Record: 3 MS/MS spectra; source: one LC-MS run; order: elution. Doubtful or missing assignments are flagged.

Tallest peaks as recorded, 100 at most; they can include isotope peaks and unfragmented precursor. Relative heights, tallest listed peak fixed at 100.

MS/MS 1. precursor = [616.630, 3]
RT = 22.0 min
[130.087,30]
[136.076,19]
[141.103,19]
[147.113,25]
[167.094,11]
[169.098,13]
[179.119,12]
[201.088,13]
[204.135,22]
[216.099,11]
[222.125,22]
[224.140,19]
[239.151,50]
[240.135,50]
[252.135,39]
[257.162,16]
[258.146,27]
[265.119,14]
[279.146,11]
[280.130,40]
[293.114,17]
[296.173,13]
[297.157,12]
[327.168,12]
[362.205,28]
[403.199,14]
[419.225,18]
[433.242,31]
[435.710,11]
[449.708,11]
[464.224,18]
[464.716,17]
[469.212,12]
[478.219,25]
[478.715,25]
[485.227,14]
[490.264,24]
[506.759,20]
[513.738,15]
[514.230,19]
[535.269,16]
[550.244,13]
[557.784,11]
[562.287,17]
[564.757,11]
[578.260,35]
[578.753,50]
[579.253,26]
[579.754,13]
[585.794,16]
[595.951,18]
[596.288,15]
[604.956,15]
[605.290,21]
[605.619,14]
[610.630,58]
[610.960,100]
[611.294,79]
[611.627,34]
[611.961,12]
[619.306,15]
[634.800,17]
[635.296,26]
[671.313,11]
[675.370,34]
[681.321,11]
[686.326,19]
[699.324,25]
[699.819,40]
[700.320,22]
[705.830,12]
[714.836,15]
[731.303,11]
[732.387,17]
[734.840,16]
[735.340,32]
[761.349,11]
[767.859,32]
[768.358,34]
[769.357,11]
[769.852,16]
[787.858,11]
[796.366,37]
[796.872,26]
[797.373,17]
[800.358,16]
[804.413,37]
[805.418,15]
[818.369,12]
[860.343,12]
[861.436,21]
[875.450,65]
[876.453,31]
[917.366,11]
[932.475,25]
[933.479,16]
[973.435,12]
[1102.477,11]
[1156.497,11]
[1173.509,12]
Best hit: QKYE(cam)ETHAELEASQK
Confidence in the match: about even, 50%
Not ruled out: (cam)-QKYEETHAELEASQK (less likely, 15%)
Fragment ions (first sequence): y1-NH3 at 130.087; immonium Y at 136.076; y1 at 147.113; int(AE) at 201.088; int(SQ) at 216.099; b2-H2O at 239.151; b2-NH3 at 240.135; b2 at 257.162; y2-NH3 at 258.146; y3 at 362.205; b3-NH3 at 403.199; y4 at 433.242; b7-H2O++ at 478.219; b7-NH3++ at 478.715; y9++ at 506.759; b8-H2O++ at 513.738; b8-NH3++ at 514.230; y5 at 562.287; b9-H2O++ at 578.260; b9-NH3++ at 578.753; b9-NH3++ isotope at 579.253; b9-NH3++ 2nd isotope at 579.754; p-H2O+++ at 610.630; p-NH3+++ at 610.960; p-NH3+++ isotope at 611.294; p-NH3+++ 2nd isotope at 611.627; p-NH3+++ 3rd isotope at 611.961; b10-H2O++ at 634.800; b10-NH3++ at 635.296; y6 at 675.370; b11-H2O++ at 699.324; b11-NH3++ at 699.819; b11-NH3++ isotope at 700.320; y12-H2O++ at 705.830; y12++ at 714.836; b12-H2O++ at 734.840; b5 at 735.340; y13-NH3++ at 787.858; y13++ at 796.366; y13++ isotope at 796.872; y13++ 2nd isotope at 797.373; y7 at 804.413; y7 isotope at 805.418; b6-H2O at 818.369; y8 at 875.450; y8 isotope at 876.453; b7 at 973.435; b9-NH3 at 1156.497

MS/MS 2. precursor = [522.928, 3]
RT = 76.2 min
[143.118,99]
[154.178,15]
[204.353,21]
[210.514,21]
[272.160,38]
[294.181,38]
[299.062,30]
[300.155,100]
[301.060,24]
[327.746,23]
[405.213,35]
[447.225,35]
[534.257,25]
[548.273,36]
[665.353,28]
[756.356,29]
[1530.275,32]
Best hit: (cam)-IEFTPEQIEEFK
Confidence in the match: about even, 40%
Fragment ions: a1 at 143.118; a2 at 272.160; y2 at 294.181; b2 at 300.155; y3-H2O at 405.213; b3 at 447.225; y4-H2O at 534.257; b4 at 548.273; y5 at 665.353; b6-H2O at 756.356

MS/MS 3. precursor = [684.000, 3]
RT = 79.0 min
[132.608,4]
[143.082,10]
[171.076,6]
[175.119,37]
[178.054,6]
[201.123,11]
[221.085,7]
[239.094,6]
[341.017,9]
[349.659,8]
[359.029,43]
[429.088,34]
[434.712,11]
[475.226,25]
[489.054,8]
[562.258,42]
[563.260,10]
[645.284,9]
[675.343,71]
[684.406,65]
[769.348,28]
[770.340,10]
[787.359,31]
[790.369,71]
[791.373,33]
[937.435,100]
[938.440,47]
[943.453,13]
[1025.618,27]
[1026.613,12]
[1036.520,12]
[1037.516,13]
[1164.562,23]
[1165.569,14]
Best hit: (cam)-GTGGVDTAAVGAVFDISNADR
Confidence in the match: about even, 50%
Not ruled out: GTGGVD(cam)TAAVGAVFDISNADR (less likely, 5%)
Fragment ions (first sequence): int(AA) at 143.082; y1 at 175.119; int(IS) at 201.123; y4 at 475.226; y5 at 562.258; y5 isotope at 563.260; b7 at 645.284; y6 at 675.343; b9-H2O at 769.348; b9 at 787.359; y7 at 790.369; y7 isotope at 791.373; y8 at 937.435; y8 isotope at 938.440; b11 at 943.453; y11 at 1164.562; y11 isotope at 1165.569

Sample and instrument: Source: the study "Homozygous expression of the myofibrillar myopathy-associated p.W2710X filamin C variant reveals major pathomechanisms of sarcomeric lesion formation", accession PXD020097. Organism: Mus musculus. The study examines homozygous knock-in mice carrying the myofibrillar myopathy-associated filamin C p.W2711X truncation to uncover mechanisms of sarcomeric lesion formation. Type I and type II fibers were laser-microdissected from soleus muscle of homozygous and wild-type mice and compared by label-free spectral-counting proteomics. Sample details: material: soleus muscle fiber sarcoplasm, laser-microdissected; extract: tryptic digest. Digestion was done with trypsin. The instrument in this experiment was Q Exactive.